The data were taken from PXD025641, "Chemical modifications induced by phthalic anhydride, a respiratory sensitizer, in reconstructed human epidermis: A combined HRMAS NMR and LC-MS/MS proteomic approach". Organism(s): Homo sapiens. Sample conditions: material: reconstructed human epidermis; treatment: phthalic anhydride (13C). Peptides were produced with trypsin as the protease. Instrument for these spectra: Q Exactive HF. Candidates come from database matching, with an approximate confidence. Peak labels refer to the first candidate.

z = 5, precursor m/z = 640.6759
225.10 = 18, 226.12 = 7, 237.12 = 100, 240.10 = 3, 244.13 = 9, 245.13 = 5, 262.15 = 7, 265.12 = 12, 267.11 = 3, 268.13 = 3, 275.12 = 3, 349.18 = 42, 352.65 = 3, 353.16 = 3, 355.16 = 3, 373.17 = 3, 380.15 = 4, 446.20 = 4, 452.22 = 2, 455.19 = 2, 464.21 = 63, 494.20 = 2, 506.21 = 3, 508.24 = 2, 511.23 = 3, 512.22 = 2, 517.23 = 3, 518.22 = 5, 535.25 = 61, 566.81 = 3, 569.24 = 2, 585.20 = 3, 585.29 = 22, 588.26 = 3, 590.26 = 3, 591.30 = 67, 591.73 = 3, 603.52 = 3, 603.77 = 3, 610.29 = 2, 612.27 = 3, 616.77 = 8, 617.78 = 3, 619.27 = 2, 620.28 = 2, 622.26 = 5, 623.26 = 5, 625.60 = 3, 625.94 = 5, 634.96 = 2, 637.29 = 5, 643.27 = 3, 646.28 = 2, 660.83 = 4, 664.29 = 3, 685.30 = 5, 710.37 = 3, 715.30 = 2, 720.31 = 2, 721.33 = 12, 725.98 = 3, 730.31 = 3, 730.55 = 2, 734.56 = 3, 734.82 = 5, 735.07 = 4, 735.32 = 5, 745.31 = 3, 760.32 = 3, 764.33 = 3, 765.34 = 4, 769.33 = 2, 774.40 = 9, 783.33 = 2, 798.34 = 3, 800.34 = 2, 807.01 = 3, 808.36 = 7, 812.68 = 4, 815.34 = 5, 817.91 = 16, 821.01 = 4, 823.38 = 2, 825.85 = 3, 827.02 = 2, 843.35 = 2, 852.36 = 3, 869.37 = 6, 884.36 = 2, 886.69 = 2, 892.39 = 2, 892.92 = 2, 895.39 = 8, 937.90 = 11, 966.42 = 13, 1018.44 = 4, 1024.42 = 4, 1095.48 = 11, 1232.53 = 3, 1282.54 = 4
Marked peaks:
262.15: y2
349.18: y3
464.21: y4
535.25: y5
268.13: y5++
721.33: y6
808.36: y7
895.39: y8
966.42: y9
1095.48: y10
1232.53: y11
616.77: y11++
685.30: y12++
825.85: y15++
869.37: y16++
937.90: y17++
625.60: y17+++
265.12: b2
380.15: b3
508.24: b4
637.29: b5
765.34: b6
1024.42: b9
245.13: y2-NH3
446.20: y4-H2O
517.23: y5-H2O
518.22: y5-NH3
352.65: y6-NH3++
745.31: y13-NH3++
619.27: b5-H2O
237.12: a2
800.34: parent++++
225.10: int(HS)
244.13: int(DK)
267.11: int(HE)
275.12: int(HH)
355.16: int(DKE-H2O)
373.17: int(DKE)
353.16: y6-NH3++ isotope
625.94: y17+++ isotope
Sequence: TYDKEQSGDGSRHSGSHHHEASSWADSSR as its M+1 isotope 0.45; alternatively TYDKEQSGDGSR[+0.9840]HSGSHHHEASSWADSSR 0.40
Source protein: Filaggrin (FLG, P20930)
Residues: 2193-2221
Protein's organism: Homo sapiens
Precursor neutral mass: 3198.343 Da (M+1 peak)